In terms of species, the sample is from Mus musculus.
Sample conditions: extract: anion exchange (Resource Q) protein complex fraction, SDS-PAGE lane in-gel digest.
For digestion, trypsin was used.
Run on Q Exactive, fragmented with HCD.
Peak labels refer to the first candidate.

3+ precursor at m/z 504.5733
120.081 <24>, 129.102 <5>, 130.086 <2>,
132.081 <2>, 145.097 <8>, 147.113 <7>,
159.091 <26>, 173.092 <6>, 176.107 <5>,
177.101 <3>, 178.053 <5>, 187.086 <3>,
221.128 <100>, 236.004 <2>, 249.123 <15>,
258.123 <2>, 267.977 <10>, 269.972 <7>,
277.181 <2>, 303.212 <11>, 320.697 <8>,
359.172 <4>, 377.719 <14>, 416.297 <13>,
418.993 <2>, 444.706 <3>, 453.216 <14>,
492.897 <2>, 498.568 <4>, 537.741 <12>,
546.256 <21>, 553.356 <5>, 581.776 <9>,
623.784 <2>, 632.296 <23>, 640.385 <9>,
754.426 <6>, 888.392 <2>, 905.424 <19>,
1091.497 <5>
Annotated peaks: 147.113 is y_1 +K; 303.212 is y_2 +R; 416.297 is y_3 +L; 553.356 is y_4 +H; 277.181 is y_4++; 640.385 is y_5 +S; 320.697 is y_5++; 754.426 is y_6 +N; 377.719 is y_6++; 905.424 is y_7 +C(+47.98); 453.216 is y_7++; 1091.497 is y_8 +W; 546.256 is y_8++; 581.776 is y_9++ +A; 632.296 is y_10++ +T; 249.123 is b_2 +TF; 129.102 is y_1-H2O; 130.086 is y_1-NH3; 888.392 is y_7-NH3; 444.706 is y_7-NH3++; 537.741 is y_8-NH3++; 623.784 is y_10-NH3++; 221.128 is a_2; 498.568 is p-H2O+++; 145.097 is int. TA-CO; 173.092 is int. TA; 258.123 is int. AW; 359.172 is int. TAW; 120.081 is imm(F); 159.091 is imm(W)
Best candidate: TFTAWC(+47.98)NSHLRK (90%)
Modified residues: trioxidation on C6
Formula: C65H98N20O20S
Calculated mass: 1510.6987 Da
Measured neutral mass: 1510.698 Da
Residues the ladder does not order: T1-F2